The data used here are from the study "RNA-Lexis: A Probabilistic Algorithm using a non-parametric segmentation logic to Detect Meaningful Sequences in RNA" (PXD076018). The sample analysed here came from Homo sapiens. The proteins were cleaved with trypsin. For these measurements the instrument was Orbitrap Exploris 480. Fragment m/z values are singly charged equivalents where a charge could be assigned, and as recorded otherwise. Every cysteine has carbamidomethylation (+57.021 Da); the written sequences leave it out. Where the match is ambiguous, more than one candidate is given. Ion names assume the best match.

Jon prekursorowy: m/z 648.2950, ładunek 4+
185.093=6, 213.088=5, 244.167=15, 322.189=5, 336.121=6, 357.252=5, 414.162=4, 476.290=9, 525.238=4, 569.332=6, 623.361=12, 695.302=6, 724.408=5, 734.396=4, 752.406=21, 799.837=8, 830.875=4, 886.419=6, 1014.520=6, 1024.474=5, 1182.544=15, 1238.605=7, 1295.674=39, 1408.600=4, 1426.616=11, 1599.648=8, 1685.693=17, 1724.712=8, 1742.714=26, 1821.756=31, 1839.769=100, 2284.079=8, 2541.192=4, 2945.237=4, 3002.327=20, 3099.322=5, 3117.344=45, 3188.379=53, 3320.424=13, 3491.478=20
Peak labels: y2 322.189, y5 695.302, y8 1024.474, y10 1182.544, b4 476.290, b5 623.361, b6 752.406, y12-NH3 1408.600, y16-NH3 1724.712, y17-NH3 1821.756, b6-H2O 734.396, a6 724.408, int PGSGD 414.162, int TFFE 525.238
Candidates:
* KVTFFEPGSGDENGTSNKEDEFR 90%
Modified residues: none; Formula: C111H164N30O42; Monoisotopic mass: 2589.1619 Da; Explained intensity: 23%; Taxon: Homo sapiens; Neutral mass: 2589.151 Da